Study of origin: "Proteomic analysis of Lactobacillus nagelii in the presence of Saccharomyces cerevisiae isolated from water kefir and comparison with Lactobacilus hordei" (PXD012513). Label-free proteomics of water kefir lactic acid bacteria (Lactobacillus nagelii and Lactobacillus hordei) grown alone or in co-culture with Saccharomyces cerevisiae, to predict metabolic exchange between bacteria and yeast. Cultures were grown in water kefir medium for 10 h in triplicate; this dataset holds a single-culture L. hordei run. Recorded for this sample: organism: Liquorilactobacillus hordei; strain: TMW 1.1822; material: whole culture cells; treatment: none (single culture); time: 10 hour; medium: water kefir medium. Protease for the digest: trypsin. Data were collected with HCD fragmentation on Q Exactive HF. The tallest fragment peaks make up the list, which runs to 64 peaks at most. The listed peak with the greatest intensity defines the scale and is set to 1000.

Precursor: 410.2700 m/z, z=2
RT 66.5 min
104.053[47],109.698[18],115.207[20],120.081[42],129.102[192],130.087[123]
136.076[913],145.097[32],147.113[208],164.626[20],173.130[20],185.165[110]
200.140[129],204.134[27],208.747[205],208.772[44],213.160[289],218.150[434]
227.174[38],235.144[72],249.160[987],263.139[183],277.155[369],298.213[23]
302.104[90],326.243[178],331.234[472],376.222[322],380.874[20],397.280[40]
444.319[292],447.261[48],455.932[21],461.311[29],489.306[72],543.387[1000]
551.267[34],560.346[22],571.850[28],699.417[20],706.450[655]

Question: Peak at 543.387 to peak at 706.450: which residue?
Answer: Gap 163.063: tyrosine (Y), residue mass 163.063.

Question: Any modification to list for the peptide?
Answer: No, none.

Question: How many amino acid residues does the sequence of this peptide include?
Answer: It has 7 residues.

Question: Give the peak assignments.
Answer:
147.113	y1
218.150	y2
331.234	y3
444.319	y4
543.387	y5
706.450	y6
277.155	b2
376.222	b3
489.306	b4
129.102	y1-H2O
130.087	y1-NH3
200.140	y2-H2O
249.160	a2
461.311	a4
185.165	internal-VI-CO
213.160	internal-VI
227.174	internal-II
235.144	internal-YV-CO
263.139	internal-YV
298.213	internal-IIA
326.243	internal-VII
397.280	internal-VIIA
136.076	immonium Y

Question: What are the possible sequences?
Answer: IYVIIAK
Posterior probability: 99%

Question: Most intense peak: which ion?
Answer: The peak at m/z 543.387 comes from y5, that is, the last 5 residues (VIIAK), charge 1+.

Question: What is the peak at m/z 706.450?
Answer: m/z 706.450 is assigned as y6, that is, the last 6 residues (YVIIAK), charge 1+.